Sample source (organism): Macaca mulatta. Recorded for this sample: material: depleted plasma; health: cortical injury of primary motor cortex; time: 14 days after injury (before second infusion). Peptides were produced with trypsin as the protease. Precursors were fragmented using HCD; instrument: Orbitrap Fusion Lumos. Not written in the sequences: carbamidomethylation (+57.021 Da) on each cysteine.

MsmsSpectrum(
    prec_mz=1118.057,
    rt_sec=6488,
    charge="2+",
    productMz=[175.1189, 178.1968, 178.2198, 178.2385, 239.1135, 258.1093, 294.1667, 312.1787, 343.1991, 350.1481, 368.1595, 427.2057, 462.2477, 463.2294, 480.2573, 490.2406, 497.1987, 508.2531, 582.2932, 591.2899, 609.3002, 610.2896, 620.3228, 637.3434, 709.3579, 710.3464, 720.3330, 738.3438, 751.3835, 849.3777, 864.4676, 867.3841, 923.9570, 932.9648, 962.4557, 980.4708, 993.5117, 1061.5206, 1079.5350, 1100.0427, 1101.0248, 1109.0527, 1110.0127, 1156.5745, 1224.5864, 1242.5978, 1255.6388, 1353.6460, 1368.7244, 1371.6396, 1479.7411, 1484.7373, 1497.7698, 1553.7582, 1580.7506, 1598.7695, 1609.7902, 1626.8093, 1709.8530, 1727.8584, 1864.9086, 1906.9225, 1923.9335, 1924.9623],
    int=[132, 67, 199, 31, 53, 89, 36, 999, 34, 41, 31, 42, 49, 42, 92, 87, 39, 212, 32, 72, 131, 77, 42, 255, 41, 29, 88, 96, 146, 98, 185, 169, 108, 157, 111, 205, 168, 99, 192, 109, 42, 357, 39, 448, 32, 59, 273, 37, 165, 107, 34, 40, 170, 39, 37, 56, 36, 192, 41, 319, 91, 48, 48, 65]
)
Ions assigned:
ion	m/z
y2	312.18
y9	1156.57
p-18^2	1109.05
y14	1727.86
y10	1255.64
y5	637.34
b5	508.25
b9	980.47
y13	1626.81
b10	1079.54
y7	864.47
y12	1497.77
b8	867.38
y8	993.51
y11	1368.72
y15^2	932.96
y6	751.38
y1	175.12
b6	609.30
y15-18^2	923.96
b12	1371.64
b10-18	1061.52
b8-18	849.38
b7	738.34
a5	480.26
y15	1864.91
b3	258.11
b7-18	720.33
b5-18	490.24
b6-18	591.29
b11	1242.60
b14	1598.77
internal HT	239.11
b17	1923.93
b17-17	1906.92
y5-17	620.32
y3	427.21
internal PLDH	463.23
y14-18	1709.85
internal HTE-18	350.15
b13	1484.74
internal HTEE	497.20
b12-18	1353.65
b14-18	1580.75
y2-18	294.17
y13-17	1609.79
y12-18	1479.74
b11-18	1224.59
internal HTE	368.16
a7	710.35
Top candidate: EGAIHTEELVYELNPLDHR - 0.99
Modified residues: none
Explained intensity: 88%
Bond coverage: 15 of 18
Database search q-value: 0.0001
Measured neutral mass: 2234.099 Da